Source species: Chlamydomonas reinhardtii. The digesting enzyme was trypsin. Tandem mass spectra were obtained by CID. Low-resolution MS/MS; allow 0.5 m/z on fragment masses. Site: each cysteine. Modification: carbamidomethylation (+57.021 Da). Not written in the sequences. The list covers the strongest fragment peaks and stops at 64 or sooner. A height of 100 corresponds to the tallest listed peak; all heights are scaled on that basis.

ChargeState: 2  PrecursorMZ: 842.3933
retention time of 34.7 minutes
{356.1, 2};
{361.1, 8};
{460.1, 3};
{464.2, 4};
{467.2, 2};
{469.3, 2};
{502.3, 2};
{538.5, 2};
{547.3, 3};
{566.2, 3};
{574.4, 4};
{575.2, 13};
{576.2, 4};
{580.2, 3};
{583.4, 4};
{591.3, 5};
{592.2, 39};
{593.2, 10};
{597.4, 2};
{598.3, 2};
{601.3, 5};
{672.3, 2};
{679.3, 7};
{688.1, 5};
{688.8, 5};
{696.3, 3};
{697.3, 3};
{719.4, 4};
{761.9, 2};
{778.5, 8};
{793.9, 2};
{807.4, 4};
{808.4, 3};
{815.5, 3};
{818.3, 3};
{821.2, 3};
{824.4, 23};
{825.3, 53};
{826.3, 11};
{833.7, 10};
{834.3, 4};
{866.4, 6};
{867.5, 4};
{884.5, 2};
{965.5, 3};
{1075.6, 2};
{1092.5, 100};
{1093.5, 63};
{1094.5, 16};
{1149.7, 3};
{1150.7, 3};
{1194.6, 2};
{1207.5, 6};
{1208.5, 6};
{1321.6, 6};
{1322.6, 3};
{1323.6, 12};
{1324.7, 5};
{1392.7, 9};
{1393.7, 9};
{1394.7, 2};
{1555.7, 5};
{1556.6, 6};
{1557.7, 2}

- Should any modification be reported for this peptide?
  No, none to report.

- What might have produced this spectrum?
  KYANDPEFQTEWR [high]

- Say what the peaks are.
  361.1: y2 | 591.3: y4 | 719.4: y5 | 866.4: y6 | 1092.5: y8 | 1207.5: y9 | 1321.6: y10 | 1392.7: y11 | 1555.7: y12 | 778.5: y12^2 | 592.2: b5 | 818.3: b7 | 965.5: b8 | 1194.6: b10 | 1323.6: b11 | 460.1: b4-NH3 | 575.2: b5-NH3 | 672.3: b6-NH3 | 833.7: prec-H2O^2 | 576.2: b5-NH3 M+1 | 593.2: b5 M+1 | 867.5: y6 M+1 | 1208.5: y9 M+1 | 1322.6: y10 M+1 | 1324.7: b11 M+1 | 1393.7: y11 M+1 | 1556.6: y12 M+1

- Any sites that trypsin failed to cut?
  Cleavage did not occur after K1; the total is 1.

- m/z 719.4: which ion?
  At m/z 719.4: y5, corresponding to the last 5 residues (QTEWR), charge 1+.

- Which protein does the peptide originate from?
  Alpha-1,4 glucan phosphorylase (CHLRE_12g552200v5, A8IYK1), residues 689 to 701 (other genes whose proteins hold it: 1).